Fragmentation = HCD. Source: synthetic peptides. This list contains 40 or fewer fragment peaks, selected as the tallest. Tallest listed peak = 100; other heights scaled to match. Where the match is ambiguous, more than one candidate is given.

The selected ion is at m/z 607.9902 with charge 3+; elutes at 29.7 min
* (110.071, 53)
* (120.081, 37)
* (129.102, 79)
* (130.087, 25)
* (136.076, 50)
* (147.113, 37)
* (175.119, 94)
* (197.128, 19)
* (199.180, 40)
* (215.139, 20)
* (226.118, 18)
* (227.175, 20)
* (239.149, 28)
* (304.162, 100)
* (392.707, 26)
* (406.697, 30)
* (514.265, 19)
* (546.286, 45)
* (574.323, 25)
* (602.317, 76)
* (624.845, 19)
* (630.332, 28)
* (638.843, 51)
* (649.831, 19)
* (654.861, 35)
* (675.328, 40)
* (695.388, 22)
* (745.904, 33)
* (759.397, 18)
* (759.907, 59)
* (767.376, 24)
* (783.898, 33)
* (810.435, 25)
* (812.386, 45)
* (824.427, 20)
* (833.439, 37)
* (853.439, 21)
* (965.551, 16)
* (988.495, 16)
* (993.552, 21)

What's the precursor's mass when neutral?
1820.949 Da, i.e. (m/z − 1.00728) × 3.

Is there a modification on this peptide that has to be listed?
No, none to report.

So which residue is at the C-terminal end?
R, that is, arginine.

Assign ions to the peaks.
{"175.119": "y1 +R", "304.162": "y2 +E", "546.286": "y4 +LE", "675.328": "y5 +E", "812.386": "y6 +H", "406.697": "y6++", "654.861": "y10++", "783.898": "y12++ +EE", "514.265": "b4", "392.707": "b6++ +NR", "574.323": "b9++ +LLH", "638.843": "b10++ +E", "695.388": "b11++ +L", "759.907": "b12++ +E", "824.427": "b13++ +E", "853.439": "y13-NH3++", "239.149": "b2-NH3", "120.081": "b2-NH3++", "767.376": "b6-NH3", "993.552": "b8-NH3", "630.332": "b10-NH3++", "602.317": "p-NH3+++", "199.180": "int LL-CO", "227.175": "int LL", "110.071": "immonium H"}

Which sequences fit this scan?
VREENRLLHELEER (99%)

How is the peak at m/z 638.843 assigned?
The peak at m/z 638.843 is b10++: the first 10 residues (VREENRLLHE), charge 2+.